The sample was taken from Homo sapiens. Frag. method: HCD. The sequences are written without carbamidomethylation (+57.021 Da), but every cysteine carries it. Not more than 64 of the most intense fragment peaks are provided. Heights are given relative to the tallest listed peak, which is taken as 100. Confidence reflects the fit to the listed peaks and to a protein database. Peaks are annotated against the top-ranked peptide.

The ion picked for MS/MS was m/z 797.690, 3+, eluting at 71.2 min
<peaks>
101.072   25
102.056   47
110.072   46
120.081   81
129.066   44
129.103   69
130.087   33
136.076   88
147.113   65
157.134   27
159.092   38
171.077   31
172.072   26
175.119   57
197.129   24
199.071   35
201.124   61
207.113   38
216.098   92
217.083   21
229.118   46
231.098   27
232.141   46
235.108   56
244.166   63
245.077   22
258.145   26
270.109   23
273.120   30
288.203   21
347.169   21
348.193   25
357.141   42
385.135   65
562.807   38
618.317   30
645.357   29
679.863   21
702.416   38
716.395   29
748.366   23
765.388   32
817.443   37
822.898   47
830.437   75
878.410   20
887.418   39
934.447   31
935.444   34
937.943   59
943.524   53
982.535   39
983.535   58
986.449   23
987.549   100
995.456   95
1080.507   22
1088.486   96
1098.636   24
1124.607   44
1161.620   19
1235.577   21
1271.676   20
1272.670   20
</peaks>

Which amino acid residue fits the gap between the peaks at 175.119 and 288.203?
Observed difference: 113.084. Matching residue: leucine or isoleucine (L/I). Residue mass: 113.084.

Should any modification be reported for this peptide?
The answer is no.

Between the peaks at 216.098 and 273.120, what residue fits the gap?
A gap of 57.022 fits glycine (G), residue mass 57.021.

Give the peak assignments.
175.12 -> y1; 288.20 -> y2; 702.42 -> y6; 817.44 -> y7; 987.55 -> y9; 1124.61 -> y10; 562.81 -> y10^2+; 1271.68 -> y11; 765.39 -> y13^2+; 822.90 -> y14^2+; 887.42 -> y15^2+; 937.94 -> y16^2+; 995.46 -> y17^2+; 1088.49 -> y19^2+; 216.10 -> b2; 273.12 -> b3; 878.41 -> y15-H2O^2+; 986.45 -> y17-H2O^2+; 199.07 -> b2-NH3; 385.14 -> b4-NH3; 172.07 -> int(NG); 201.12 -> int(LD-CO); 217.08 -> int(DT); 229.12 -> int(LD); 231.10 -> int(TE); 245.08 -> int(ED); 102.06 -> imm E; 110.07 -> imm H; 120.08 -> imm F; 1272.67 -> y11 iso1

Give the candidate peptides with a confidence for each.
TNGEDTEDEEFHGLDEATLLR, 99%

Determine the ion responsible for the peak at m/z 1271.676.
The ion observed at m/z 1271.676 is y11. It represents the last 11 residues (FHGLDEATLLR), charge 1+.

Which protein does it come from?
Vacuolar protein-sorting-associated protein 25 (VPS25, Q9BRG1), residues 131 to 151.